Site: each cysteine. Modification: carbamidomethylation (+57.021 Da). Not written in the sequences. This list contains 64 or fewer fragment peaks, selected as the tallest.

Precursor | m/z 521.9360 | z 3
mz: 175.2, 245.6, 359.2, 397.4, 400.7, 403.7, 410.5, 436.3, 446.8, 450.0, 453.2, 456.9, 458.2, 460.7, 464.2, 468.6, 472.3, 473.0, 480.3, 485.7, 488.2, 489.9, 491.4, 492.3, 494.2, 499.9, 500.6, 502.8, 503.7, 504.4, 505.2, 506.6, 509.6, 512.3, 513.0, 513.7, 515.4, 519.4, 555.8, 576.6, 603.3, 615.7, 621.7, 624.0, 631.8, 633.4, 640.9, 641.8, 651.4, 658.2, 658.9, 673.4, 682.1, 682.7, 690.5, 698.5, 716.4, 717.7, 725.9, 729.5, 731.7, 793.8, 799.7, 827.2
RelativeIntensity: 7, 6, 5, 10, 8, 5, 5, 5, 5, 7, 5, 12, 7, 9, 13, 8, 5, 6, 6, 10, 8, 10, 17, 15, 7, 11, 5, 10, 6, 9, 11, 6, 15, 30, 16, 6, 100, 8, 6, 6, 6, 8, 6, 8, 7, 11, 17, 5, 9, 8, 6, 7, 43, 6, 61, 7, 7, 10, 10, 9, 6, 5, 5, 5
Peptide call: LAVEETKM(+15.99)GVVEDK
ID confidence: 0.99
PTMs: oxidation on M8
Chemical formula: C66H114N16O25S
Precursor mass error: -0.0 ppm
Bond coverage: 5 of 13
Protein's organism: Anaerotignum neopropionicum
Precursor neutral mass: 1562.786 Da
Order not fixed by the main ion series: E4-K7, M8-G9, V10-K14
Peak assignments: 397.4 y(7)^2, 460.7 y(12)^3, 488.2 b(9)^2, 502.8 y(9)-H2O^2, 640.9 y(11)^2, 690.5 y(12)^2, 725.9 y(13)^2

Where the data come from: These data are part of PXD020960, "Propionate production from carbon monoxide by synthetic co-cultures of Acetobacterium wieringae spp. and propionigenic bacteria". Species in the dataset: Acetobacterium wieringae and Anaerotignum neopropionicum DSM 3847. The digest was prepared with trypsin. These are CID spectra acquired on LTQ Orbitrap. MS2 resolution: low (0.5 m/z tolerance).